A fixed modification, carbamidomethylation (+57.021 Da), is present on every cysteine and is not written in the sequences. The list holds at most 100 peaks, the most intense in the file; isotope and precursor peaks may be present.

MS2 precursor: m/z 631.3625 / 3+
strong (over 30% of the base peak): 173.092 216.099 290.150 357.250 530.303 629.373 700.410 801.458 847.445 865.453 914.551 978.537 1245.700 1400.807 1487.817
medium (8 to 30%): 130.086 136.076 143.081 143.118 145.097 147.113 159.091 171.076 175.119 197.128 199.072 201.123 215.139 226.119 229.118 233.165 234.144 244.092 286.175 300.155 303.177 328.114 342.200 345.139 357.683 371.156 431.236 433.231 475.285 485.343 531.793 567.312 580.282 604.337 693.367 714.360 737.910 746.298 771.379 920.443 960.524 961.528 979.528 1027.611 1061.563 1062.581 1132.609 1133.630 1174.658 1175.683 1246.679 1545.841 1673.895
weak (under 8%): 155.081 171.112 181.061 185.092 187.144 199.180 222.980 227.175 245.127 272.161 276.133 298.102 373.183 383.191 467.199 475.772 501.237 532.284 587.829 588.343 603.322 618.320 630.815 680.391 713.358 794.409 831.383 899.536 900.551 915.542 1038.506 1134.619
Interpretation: TALIGHSNAILTAVVQGAR [99%]
Modified residues: none
Elemental formula: C82H142N26O25
Monoisotopic mass: 1891.0639 Da
Mass error: +0.9 ppm
Matched intensity: 45%
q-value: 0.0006
Source protein: Importin-95 (BJF96_g6813, A0A444RTG5)
Species: Verticillium dahliae
Measured neutral mass: 1891.066 Da
Matched peaks:
175.119 → y1
303.177 → y3
431.236 → y4
530.303 → y5
629.373 → y6
700.410 → y7
801.458 → y8
914.551 → y9
173.092 → b2
286.175 → b3
794.409 → b8
865.453 → b9
433.231 → b9²⁺
978.537 → b10
342.200 → y7-NH3²⁺
155.081 → b2-H2O
847.445 → b9-H2O
960.524 → b10-H2O
1174.658 → b12-H2O
587.829 → b12-H2O²⁺
1245.700 → b13-H2O
1246.679 → b13-NH3
145.097 → a2
143.118 → internal IG-CO
171.112 → internal IG
187.144 → internal LT-CO
197.128 → internal LT-H2O
199.180 → internal LI-CO
215.139 → internal LT
227.175 → internal LI
272.161 → internal TAV
961.528 → b10-H2O isotope

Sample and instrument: The sample comes from Verticillium dahliae JR2. The sample: strain: JR2; material: mycelium; medium: simulated xylem medium; time: 2 days; extract: GFP pull-down eluate. Digestion: trypsin. These spectra were measured on Q Exactive HF. Where isotope peaks gave a fragment's charge, it was converted to its singly charged m/z.